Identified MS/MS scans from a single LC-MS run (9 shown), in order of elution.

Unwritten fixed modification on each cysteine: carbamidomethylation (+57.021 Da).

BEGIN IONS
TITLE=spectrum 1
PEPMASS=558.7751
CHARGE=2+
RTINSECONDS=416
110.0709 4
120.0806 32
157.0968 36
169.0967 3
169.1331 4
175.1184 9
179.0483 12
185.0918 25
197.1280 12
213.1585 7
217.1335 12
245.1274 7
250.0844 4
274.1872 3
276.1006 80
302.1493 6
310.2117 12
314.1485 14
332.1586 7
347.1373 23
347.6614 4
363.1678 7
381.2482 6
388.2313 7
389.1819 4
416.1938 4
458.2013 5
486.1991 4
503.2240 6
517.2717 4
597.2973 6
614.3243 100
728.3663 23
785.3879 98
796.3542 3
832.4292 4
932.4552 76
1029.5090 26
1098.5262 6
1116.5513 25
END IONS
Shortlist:
1. SPFGNPENVR (prob. 0.99)
Bonds covered: 9 of 9
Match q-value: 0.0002
Peaks accounted for: y1 at 175.1184, y2 at 274.1872, y3 at 388.2313, y4 at 517.2717, y5 at 614.3243, y6 at 728.3663, y7 at 785.3879, y8 at 932.4552, y9 at 1029.5090, b2 at 185.0918, b3 at 332.1586, b4 at 389.1819, b5 at 503.2240, y5-NH3 at 597.2973, b3-H2O at 314.1485, b5-NH3 at 486.1991, a2 at 157.0968, internal-PF-CO at 217.1335, internal-PF at 245.1274, internal-PFG at 302.1493, internal-PFGN at 416.1938, imm F at 120.0806

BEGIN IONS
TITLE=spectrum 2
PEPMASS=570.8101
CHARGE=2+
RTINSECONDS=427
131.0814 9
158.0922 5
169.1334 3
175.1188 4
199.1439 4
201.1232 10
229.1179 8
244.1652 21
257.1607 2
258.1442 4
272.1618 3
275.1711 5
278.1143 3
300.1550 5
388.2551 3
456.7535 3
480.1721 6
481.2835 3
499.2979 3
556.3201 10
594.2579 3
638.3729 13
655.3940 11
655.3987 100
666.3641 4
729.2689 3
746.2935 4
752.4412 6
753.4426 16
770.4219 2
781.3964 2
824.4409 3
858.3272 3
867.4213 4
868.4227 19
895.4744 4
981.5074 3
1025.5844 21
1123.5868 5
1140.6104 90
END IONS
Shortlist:
1. DLAADPLNRR (prob. 0.99)
Bonds covered: 6 of 9
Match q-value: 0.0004
Peaks accounted for: y1 at 175.1188, y5 at 655.3987, y6 at 770.4219, y8++ at 456.7535, y9 at 1025.5844, b2 at 229.1179, b3 at 300.1550, y1-NH3 at 158.0922, y5-NH3 at 638.3729, y7-NH3 at 824.4409, y8-NH3 at 895.4744, a2 at 201.1232, a3 at 272.1618, precursor at 1140.6104

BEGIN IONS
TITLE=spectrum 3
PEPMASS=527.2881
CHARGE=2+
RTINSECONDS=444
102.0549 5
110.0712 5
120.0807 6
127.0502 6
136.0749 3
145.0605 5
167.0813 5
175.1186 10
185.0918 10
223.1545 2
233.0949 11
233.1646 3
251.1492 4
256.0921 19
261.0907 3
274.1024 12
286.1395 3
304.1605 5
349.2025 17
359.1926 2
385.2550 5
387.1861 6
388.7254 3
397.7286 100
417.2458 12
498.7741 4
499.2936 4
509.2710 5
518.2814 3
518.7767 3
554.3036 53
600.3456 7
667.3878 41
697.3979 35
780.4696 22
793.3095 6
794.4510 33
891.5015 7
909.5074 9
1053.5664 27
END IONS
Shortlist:
1. GSELLHLER (prob. 0.99)
Bonds covered: 8 of 8
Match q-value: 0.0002
Peaks accounted for: y1 at 175.1186, y2 at 304.1605, y3 at 417.2458, y4 at 554.3036, y5 at 667.3878, y6 at 780.4696, y7 at 909.5074, y8++ at 498.7741, b2 at 145.0605, b3 at 274.1024, b4 at 387.1861, y7-H2O at 891.5015, b2-H2O at 127.0502, b3-H2O at 256.0921, a4 at 359.1926, precursor-H2O++ at 518.2814, precursor-NH3++ at 518.7767, precursor at 1053.5664, internal-LH-CO at 223.1545, internal-LH at 251.1492, imm E at 102.0549, imm H at 110.0712

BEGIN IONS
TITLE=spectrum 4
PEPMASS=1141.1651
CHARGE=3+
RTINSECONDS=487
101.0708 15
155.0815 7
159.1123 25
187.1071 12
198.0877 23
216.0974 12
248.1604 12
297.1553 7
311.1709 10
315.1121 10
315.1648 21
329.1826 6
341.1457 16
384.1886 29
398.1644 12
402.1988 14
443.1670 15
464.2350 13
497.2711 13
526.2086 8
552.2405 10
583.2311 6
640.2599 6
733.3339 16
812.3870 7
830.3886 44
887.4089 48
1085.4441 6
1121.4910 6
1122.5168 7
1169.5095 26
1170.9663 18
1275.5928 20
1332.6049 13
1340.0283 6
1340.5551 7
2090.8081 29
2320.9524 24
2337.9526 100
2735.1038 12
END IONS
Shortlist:
1. SVQSLATGPAGDPGCQTCAACGPGPHGPPGDTDTK (prob. 0.90)
Bonds covered: 12 of 34
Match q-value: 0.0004
Peaks accounted for: y2 at 248.1604, y4 at 464.2350, y7 at 733.3339, y8 at 830.3886, y9 at 887.4089, y13 at 1275.5928, y14 at 1332.6049, y23 at 2337.9526, y28 at 2735.1038, b2 at 187.1071, b3 at 315.1648, b4 at 402.1988, y8-H2O at 812.3870, y23-NH3 at 2320.9524, b3-H2O at 297.1553, b4-H2O at 384.1886, b5-H2O at 497.2711, a2 at 159.1123, internal-GP at 155.0815, internal-QS-H2O at 198.0877, internal-QS at 216.0974, internal-QSL-H2O at 311.1709, internal-PGC at 315.1121, internal-QSL at 329.1826, internal-PAGD at 341.1457, internal-PGCQ at 443.1670, internal-PPGDTD at 583.2311, imm Q at 101.0708

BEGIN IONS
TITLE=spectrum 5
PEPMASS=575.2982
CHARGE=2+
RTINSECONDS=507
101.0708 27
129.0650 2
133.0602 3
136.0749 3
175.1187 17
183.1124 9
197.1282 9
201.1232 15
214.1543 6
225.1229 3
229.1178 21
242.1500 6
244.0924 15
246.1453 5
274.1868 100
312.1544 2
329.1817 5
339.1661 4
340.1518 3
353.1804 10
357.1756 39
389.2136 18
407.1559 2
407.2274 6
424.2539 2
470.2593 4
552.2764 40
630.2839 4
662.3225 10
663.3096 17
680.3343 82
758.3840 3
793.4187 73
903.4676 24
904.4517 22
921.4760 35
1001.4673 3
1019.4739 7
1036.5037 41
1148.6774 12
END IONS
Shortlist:
1. LDQLQYDVR (prob. 0.99)
Bonds covered: 8 of 8
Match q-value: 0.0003
Peaks accounted for: y1 at 175.1187, y2 at 274.1868, y3 at 389.2136, y4 at 552.2764, y5 at 680.3343, y6 at 793.4187, y7 at 921.4760, y8 at 1036.5037, b2 at 229.1178, b3 at 357.1756, b4 at 470.2593, y5-H2O at 662.3225, y5-NH3 at 663.3096, y7-H2O at 903.4676, y7-NH3 at 904.4517, y8-NH3 at 1019.4739, b3-H2O at 339.1661, b3-NH3 at 340.1518, a2 at 201.1232, a3 at 329.1817, internal-QL-CO at 214.1543, internal-QL at 242.1500, internal-DQ at 244.0924, internal-QYD at 407.1559, imm Q at 101.0708, imm Y at 136.0749

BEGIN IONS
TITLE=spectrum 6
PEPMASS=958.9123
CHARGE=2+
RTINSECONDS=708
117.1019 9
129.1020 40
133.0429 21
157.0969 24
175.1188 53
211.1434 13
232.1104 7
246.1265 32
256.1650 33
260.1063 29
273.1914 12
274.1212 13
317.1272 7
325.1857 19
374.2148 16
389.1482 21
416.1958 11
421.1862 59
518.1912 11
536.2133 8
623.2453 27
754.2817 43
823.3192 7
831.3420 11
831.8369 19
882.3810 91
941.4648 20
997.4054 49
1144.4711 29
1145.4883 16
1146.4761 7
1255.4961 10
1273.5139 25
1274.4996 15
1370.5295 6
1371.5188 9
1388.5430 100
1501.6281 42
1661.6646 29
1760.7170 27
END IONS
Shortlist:
1. GVVCIDEFDKMSDMDR (prob. 0.99)
Bonds covered: 13 of 15
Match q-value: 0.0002
Peaks accounted for: y1 at 175.1188, y3 at 421.1862, y4 at 536.2133, y5 at 623.2453, y6 at 754.2817, y7 at 882.3810, y8 at 997.4054, y9 at 1144.4711, y10 at 1273.5139, y11 at 1388.5430, y12 at 1501.6281, y13 at 1661.6646, y14 at 1760.7170, b2 at 157.0969, b3 at 256.1650, b4 at 416.1958, y10-H2O at 1255.4961, y11-H2O at 1370.5295, y11-NH3 at 1371.5188, a2 at 129.1020, internal-VC-CO at 232.1104, internal-CI-CO at 246.1265, internal-VC at 260.1063, internal-CI at 274.1212, internal-CID at 389.1482, internal-CIDE at 518.1912, imm C(cam) at 133.0429

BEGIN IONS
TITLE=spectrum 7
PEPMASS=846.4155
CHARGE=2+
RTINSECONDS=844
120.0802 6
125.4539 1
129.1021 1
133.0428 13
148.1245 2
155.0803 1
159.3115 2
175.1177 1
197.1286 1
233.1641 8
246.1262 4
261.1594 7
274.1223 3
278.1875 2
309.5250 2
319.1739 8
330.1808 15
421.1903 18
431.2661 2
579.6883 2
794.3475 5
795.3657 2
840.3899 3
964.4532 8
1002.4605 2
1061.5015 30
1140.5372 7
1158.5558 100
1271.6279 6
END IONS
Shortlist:
1. FLCLPPGITVCDSGR (prob. 0.99)
Bonds covered: 8 of 14
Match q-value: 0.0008
Peaks accounted for: y1 at 175.1177, y3 at 319.1739, y7 at 794.3475, y9 at 964.4532, y10 at 1061.5015, y11 at 1158.5558, y12 at 1271.6279, b2 at 261.1594, b3 at 421.1903, y11-H2O at 1140.5372, a2 at 233.1641, internal-PG at 155.0803, internal-LC-CO at 246.1262, internal-LC at 274.1223, imm F at 120.0802, imm C(cam) at 133.0428

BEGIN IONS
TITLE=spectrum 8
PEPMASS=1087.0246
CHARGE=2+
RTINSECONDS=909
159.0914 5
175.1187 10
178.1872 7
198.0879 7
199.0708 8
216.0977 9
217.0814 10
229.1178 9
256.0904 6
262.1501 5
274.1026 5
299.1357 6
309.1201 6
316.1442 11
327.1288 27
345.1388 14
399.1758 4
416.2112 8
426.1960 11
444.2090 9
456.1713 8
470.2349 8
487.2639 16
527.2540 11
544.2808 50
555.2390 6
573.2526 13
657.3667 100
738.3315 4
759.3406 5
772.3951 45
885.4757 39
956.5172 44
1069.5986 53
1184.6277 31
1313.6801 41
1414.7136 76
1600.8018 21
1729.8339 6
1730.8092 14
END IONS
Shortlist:
1. AGSEVEWTEDLALDLGPQSR (prob. 0.99)
Bonds covered: 16 of 19
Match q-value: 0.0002
Peaks accounted for: y1 at 175.1187, y2 at 262.1501, y4 at 487.2639, y5 at 544.2808, y6 at 657.3667, y7 at 772.3951, y8 at 885.4757, y9 at 956.5172, y10 at 1069.5986, y11 at 1184.6277, y12 at 1313.6801, y13 at 1414.7136, y14 at 1600.8018, y15 at 1729.8339, b3 at 216.0977, b4 at 345.1388, b5 at 444.2090, b6 at 573.2526, b7 at 759.3406, y4-NH3 at 470.2349, y5-NH3 at 527.2540, b3-H2O at 198.0879, b4-H2O at 327.1288, b5-H2O at 426.1960, b6-H2O at 555.2390, a5 at 416.2112, internal-SE-H2O at 199.0708, internal-SE at 217.0814, internal-EV at 229.1178, internal-GSE-H2O at 256.0904, internal-GSE at 274.1026, imm W at 159.0914

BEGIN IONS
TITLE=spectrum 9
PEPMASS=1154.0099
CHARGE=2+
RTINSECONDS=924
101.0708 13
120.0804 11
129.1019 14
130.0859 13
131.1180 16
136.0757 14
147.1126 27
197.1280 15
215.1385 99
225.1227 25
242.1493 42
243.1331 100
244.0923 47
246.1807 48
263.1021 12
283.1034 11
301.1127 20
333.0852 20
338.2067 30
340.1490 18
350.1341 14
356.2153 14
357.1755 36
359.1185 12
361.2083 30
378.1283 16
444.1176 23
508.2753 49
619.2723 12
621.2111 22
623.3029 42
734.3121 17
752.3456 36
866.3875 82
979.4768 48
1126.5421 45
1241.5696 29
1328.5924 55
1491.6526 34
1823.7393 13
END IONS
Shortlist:
1. ELLQDGCYSDFLNEDFDVK (prob. 0.99)
Bonds covered: 15 of 18
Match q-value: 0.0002
Peaks accounted for: y1 at 147.1126, y2 at 246.1807, y3 at 361.2083, y4 at 508.2753, y5 at 623.3029, y6 at 752.3456, y7 at 866.3875, y8 at 979.4768, y9 at 1126.5421, y10 at 1241.5696, y11 at 1328.5924, y12 at 1491.6526, y15 at 1823.7393, b2 at 243.1331, b3 at 356.2153, y1-H2O at 129.1019, y1-NH3 at 130.0859, b2-H2O at 225.1227, b3-H2O at 338.2067, a2 at 215.1385, internal-LQ at 242.1493, internal-QD at 244.0923, internal-DF at 263.1021, internal-QDG at 301.1127, internal-DGC at 333.0852, internal-SDF at 350.1341, internal-LQD at 357.1755, internal-NED at 359.1185, internal-DFD at 378.1283, imm Q at 101.0708, imm F at 120.0804, imm Y at 136.0757

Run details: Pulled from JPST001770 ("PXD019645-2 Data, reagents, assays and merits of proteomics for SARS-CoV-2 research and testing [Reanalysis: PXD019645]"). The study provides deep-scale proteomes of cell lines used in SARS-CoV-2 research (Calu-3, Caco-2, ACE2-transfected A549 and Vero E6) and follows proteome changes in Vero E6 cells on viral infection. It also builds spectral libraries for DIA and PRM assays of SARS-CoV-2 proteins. The enzyme used for digestion was trypsin. The data come from Orbitrap Fusion Lumos.